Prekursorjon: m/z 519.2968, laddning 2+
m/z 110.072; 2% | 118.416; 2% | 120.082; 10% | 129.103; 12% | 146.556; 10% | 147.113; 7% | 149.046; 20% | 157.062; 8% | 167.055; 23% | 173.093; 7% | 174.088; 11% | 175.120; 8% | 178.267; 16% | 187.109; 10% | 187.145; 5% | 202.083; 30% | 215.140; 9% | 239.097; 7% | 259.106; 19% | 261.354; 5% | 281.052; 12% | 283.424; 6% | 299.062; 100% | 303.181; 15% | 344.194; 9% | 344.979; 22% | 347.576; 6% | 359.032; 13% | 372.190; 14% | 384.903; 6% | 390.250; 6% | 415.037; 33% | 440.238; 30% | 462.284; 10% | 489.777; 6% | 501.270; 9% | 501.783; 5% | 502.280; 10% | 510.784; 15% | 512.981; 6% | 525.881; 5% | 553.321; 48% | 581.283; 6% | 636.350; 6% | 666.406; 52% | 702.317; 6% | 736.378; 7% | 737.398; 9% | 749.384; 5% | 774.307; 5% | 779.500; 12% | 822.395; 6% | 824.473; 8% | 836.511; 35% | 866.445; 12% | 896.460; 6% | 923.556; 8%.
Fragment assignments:
ion	m/z
y1 +R	175.120
y2 +Q	303.181
y3 +H	440.238
y4 +L	553.321
y5 +I	666.406
y6 +L	779.500
y6^2	390.250
y7 +G	836.511
y8 +S	923.556
y8^2	462.284
b2 +NS	202.083
b3 +G	259.106
b4 +L	372.190
a2	174.088
a4	344.194
p-NH3^2	510.784
H immonium	110.072
Potential peptides:
- NSGLILHQR, probability 99%
Modifications: none
Mass error: +1.2 ppm
Explained intensity: 41%
Precursor neutral mass: 1036.579 Da
Residues the ladder does not order: none

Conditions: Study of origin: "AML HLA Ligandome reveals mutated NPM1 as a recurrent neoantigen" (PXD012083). Biological source: Homo sapiens. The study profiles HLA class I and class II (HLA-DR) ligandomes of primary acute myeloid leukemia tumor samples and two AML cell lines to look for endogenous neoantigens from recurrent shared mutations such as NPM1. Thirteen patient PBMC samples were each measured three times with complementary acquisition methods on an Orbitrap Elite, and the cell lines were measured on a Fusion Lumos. Sample details: clinical group: acute myeloid leukemia; extract: HLA-bound peptides (immunoprecipitation). Digestion: none; peptides measured without protease treatment. Fragmentation mode: HCD.